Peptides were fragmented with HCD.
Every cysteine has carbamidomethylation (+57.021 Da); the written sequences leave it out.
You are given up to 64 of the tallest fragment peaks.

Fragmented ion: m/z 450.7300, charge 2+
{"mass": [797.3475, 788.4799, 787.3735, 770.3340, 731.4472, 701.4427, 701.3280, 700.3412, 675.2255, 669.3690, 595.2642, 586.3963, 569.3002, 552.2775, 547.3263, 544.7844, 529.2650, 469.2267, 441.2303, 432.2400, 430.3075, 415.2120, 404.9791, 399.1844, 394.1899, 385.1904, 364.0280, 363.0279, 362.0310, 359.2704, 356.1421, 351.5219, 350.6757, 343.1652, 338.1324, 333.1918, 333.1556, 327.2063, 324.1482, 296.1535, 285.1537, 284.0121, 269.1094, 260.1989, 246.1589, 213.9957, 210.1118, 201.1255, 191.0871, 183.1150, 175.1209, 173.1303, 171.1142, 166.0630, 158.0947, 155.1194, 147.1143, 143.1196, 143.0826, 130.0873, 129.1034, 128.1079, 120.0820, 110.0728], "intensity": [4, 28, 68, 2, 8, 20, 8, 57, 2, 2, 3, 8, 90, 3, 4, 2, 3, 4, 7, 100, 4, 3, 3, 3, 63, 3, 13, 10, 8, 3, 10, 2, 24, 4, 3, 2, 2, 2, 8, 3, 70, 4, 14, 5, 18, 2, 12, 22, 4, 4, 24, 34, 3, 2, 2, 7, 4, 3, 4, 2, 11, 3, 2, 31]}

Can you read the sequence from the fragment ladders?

The neutral mass of the precursor (m/z 450.7300, 2+) is 899.445 Da.

y series, reading in from the C-terminus, initial value water plus a proton (19.018):
y1 175.1209: +156.1031 = R
y2 246.1589: +71.0380 = A
y3 432.2400: +186.0811 = W
y4 569.3002: +137.0602 = H
y5 700.3412: +131.0410 = M
y6 787.3735: +87.0323 = S
Whole peptide (MH+) minus the last y ion: 113.08 = L/I

Beginning at a proton (1.007), read the b ions from the N-terminus:
b2 201.1255: +200.1182 = a gap that could be L/I + S, or T + V
b4 469.2267: +268.1012 = a gap that could be H + M
From the last b ion up to MH+ less water: 413.22 = a gap of unknown composition

The sequence assigned to this spectrum is LSMHWAR, and its computed mass is 899.444 Da. The masses do not tell L from I, so that choice is not read from the ladders.

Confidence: almost certain
What each peak is:
- y3, 432.2400
- y4, 569.3002
- y4^2, 285.1537
- y6, 787.3735
- y6^2, 394.1899
- y5, 700.3412
- a2, 173.1303
- imm. H, 110.0728
- y5^2, 350.6757
- y1, 175.1209
- b2, 201.1255
- y2, 246.1589
- int MH, 269.1094
- int SMH, 356.1421
- int HW, 324.1482
- a4, 441.2303
- b4, 469.2267
- b2-H2O, 183.1150
- y4-NH3, 552.2775
- int HW-CO, 296.1535
- int SMH-H2O, 338.1324
- y3-NH3, 415.2120
- y1-NH3, 158.0947